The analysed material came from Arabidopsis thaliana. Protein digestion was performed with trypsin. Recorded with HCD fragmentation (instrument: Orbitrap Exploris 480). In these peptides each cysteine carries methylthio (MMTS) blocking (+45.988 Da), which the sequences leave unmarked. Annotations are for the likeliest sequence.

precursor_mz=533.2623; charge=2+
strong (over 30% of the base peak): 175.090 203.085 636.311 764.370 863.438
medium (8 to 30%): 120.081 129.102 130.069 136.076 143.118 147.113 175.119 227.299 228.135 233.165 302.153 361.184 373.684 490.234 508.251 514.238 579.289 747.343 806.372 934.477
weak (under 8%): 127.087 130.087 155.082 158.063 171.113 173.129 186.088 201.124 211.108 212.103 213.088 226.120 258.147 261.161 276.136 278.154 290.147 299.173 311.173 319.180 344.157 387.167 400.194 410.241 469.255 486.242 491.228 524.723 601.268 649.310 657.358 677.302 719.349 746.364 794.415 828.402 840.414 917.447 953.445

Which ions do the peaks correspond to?
imm. F: 120.08
internal-AV-28: 143.12
internal-AV: 171.11
a2: 175.09
y1: 175.12
internal-QG: 186.09
b2: 203.09
internal-VQ: 228.14
internal-GAF: 276.14
y2: 290.15
internal-AVQ: 299.17
b3: 302.15
y3-17: 344.16
y3: 361.18
y7-18^2+: 373.68
y4-17: 491.23
y4: 508.25
y5: 579.29
y6: 636.31
y7-18: 746.36
y7-17: 747.34
y7: 764.37
y8: 863.44
y9-17: 917.45
y9: 934.48

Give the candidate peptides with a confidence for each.
MAVQGAFADR
Match confidence: near certain, 99%